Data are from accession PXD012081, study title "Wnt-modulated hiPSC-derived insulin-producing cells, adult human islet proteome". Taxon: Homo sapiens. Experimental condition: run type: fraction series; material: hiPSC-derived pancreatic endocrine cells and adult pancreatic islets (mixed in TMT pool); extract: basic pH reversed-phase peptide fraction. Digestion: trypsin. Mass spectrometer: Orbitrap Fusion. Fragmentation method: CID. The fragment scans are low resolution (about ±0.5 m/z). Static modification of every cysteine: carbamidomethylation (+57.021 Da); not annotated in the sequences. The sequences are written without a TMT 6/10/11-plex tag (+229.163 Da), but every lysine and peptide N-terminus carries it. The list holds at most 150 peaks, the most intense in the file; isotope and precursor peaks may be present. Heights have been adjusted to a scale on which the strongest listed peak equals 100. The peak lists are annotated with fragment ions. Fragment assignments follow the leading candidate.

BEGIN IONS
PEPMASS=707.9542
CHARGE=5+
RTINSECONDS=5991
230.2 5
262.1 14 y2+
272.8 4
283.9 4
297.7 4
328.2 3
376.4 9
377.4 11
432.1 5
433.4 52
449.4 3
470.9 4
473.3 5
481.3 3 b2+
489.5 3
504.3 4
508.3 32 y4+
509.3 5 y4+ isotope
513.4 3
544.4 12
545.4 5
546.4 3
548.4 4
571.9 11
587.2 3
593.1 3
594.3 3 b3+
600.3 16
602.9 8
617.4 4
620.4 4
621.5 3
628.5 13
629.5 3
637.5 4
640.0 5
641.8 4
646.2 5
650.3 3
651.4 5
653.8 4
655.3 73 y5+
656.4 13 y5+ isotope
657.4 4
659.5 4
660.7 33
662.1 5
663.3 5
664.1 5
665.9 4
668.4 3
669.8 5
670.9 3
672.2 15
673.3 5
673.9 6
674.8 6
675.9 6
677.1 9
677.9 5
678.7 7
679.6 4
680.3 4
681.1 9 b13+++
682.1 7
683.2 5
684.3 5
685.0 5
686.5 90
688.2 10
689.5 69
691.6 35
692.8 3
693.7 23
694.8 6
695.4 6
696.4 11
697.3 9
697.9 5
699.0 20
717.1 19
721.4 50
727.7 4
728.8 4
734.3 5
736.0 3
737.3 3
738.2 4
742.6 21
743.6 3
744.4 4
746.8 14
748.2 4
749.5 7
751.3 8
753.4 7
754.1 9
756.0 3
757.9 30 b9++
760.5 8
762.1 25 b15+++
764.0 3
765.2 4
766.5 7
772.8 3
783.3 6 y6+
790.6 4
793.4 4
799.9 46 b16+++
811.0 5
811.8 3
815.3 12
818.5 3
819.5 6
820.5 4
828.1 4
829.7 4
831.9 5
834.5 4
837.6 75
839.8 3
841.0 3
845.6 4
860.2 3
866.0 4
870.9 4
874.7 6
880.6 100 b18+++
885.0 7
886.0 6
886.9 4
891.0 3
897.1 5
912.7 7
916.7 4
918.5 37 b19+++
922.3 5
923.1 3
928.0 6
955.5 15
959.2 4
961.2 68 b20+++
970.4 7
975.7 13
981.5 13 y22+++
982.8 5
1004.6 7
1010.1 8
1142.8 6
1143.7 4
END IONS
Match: HNLCGESEKEQIREDILENQFMDSR
Reliability: near certain
Chemical formula: C142[13C]8H241N41[15N]2O51S2
Mass error: +3.1 ppm
Share of listed intensity explained: 29%
Bond coverage: 11 of 24
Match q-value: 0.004
From protein: Glutathione S-transferase Mu 2 (GSTM2, P28161)
Location: 84-108
Neutral mass: 3534.735 Da